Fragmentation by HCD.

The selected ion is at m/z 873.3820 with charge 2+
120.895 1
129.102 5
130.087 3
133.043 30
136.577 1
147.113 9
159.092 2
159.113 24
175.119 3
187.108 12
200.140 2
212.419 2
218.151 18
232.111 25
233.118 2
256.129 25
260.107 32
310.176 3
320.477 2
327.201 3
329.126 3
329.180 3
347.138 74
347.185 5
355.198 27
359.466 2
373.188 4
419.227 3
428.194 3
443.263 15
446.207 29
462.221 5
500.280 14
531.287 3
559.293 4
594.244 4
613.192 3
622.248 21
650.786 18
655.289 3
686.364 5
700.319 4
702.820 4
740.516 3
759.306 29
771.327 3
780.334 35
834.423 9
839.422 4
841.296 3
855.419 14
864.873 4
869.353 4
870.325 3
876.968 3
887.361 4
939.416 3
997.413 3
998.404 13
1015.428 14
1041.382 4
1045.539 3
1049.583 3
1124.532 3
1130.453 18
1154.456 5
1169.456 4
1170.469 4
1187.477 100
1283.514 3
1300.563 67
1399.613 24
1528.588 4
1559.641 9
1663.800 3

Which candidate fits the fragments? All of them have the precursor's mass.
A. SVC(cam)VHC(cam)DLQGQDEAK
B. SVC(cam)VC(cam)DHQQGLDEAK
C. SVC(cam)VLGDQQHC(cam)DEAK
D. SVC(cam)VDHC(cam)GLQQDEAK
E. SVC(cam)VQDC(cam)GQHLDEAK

The answer is C.

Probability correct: 99%
Fragment assignments: 129.102: y1-H2O | 130.087: y1-NH3 | 133.043: imm. C(cam) | 147.113: y1 | 159.113: a2 | 187.108: b2 | 200.140: y2-H2O | 218.151: y2 | 232.111: int VC(cam)-CO | 260.107: int VC(cam) | 329.126: b3-H2O | 329.180: y3-H2O | 347.138: b3 | 373.188: int C(cam)VL | 428.194: b4-H2O | 446.207: b4 | 462.221: y4 | 559.293: b5 | 594.244: y10^2 | 622.248: y5 | 650.786: y11^2 | 700.319: y12^2 | 759.306: y6 | 771.327: y13-H2O^2 | 780.334: y13^2 | 864.873: parent-NH3^2 | 869.353: y7-H2O | 887.361: y7 | 997.413: y8-H2O | 998.404: y8-NH3 | 1015.428: y8 | 1124.532: b10 | 1130.453: y9 | 1169.456: y10-H2O | 1170.469: y10-H2O iso1 | 1187.477: y10 | 1300.563: y11 | 1399.613: y12 | 1559.641: y13